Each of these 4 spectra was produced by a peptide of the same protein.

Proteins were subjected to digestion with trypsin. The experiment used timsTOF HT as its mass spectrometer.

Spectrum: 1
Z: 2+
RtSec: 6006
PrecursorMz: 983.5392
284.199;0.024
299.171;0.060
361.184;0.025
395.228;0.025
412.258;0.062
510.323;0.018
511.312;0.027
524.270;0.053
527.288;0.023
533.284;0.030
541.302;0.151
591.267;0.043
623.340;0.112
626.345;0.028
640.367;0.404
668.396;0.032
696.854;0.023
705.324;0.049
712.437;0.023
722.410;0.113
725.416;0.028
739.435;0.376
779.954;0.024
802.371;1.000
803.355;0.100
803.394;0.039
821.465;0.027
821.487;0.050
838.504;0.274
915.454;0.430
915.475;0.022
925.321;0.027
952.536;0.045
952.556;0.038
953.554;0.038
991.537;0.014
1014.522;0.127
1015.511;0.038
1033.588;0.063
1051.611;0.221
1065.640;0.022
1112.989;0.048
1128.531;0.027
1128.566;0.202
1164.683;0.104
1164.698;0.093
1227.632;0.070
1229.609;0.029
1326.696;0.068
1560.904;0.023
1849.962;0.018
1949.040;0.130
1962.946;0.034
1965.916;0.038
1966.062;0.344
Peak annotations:
y7	802.371
y8	915.454
b6	640.367
b7	739.435
prec	1966.062
b8	838.504
b10	1051.611
y10	1128.566
b5	541.302
y9	1014.522
b7-NH3	722.410
b6-NH3	623.340
b11	1164.698
y11	1227.632
y12	1326.696
b4	412.258
b3	299.171
b5-NH3	524.270
b8-NH3	821.487
y6	705.324
y5	591.267
b9 M+1	953.554
b9	952.556
b4-NH3	395.228
y3	361.184
Ranked matches: {"ANILEVVVNVIPNTEGER": "99%"}

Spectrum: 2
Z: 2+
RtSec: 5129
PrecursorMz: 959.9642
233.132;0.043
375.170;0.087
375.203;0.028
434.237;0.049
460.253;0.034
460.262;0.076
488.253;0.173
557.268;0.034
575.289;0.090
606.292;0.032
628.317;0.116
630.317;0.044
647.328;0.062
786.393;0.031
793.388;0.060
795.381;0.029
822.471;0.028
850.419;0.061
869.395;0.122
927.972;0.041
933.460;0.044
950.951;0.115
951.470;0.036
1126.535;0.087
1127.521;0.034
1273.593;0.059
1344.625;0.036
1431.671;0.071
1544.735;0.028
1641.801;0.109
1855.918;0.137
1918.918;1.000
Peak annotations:
prec	1918.918
b4	488.253
y7	869.395
b6-H2O	628.317
prec-H2O++	950.951
y15-NH3	1641.801
b5	575.289
b3	375.170
y10	1126.535
a4	460.262
y13	1431.671
b8	850.419
b7	793.388
y11	1273.593
y4	434.237
a2	233.132
y12	1344.625
b5-H2O	557.268
y14	1544.735
Ranked matches: {"M(+15.99)INISAFGSIC(+57.02)QFTASR": "99%"}

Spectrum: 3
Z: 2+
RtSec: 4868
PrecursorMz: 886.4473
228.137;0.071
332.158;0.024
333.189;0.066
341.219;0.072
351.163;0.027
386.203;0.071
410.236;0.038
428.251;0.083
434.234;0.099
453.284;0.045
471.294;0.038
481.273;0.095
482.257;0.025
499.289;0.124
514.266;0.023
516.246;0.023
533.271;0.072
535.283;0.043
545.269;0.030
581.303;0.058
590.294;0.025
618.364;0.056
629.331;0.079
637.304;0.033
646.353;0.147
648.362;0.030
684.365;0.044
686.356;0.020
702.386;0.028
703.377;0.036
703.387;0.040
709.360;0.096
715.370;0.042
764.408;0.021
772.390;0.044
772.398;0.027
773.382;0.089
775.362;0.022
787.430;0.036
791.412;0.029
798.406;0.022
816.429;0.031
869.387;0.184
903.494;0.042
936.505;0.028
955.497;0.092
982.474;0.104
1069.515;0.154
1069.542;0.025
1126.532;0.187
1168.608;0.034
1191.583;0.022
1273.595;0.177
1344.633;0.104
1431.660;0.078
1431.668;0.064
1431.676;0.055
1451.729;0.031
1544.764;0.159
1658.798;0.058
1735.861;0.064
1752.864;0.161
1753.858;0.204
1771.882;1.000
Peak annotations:
prec	1771.882
y10	1126.532
y7	869.387
y11	1273.595
y14	1544.764
y9	1069.515
b6	646.353
b5	499.289
y12	1344.633
y8	982.474
y4	434.234
y6	709.360
b5-H2O	481.273
b8-NH3	773.382
b4	428.251
b6-NH3	629.331
b3	341.219
b2	228.137
int NISA	386.203
y3	333.189
y13	1431.668
y5	581.303
y15	1658.798
a6	618.364
b9	903.494
a5	471.294
b4-H2O	410.236
b7	703.377
y11++	637.304
b8-H2O	772.398
b5-NH3	482.257
b11	1191.583
b7-NH3	686.356
Ranked matches: {"INISAFGSIC(+57.02)QFTASR": "99%"}

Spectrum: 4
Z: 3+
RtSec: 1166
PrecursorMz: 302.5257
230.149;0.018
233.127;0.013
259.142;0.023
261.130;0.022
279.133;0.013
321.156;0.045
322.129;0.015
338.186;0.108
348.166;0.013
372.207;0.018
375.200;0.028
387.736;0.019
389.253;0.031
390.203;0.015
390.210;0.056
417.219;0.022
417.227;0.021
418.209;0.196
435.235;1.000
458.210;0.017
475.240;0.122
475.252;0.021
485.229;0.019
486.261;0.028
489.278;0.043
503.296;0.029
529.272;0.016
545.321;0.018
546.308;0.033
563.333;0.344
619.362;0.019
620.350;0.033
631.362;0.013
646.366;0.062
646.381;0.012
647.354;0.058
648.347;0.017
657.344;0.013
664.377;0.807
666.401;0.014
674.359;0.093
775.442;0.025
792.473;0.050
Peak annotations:
y3	435.235
y5	664.377
y4	563.333
y3-NH3	418.209
y2	338.186
y5-H2O	646.366
y5-NH3	647.354
y6	792.473
y2-NH3	321.156
y4-NH3	546.308
y6-NH3	775.442
y3-H2O	417.227
y6-H2O++	387.736
y4-H2O	545.321
int KT	230.149
Ranked matches: {"LKTKPYR": "99%"}

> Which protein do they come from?
Tail fiber protein (A0A6M4B9N9, Pseudomonas phage).

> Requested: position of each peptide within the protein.
MINISAFGSICQFTASR (1-17), INISAFGSICQFTASR (2-17), ANILEVVVNVIPNTEGER (59-76), LKTKPYR (132-138).

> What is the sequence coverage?
28% (42 of 150 residues).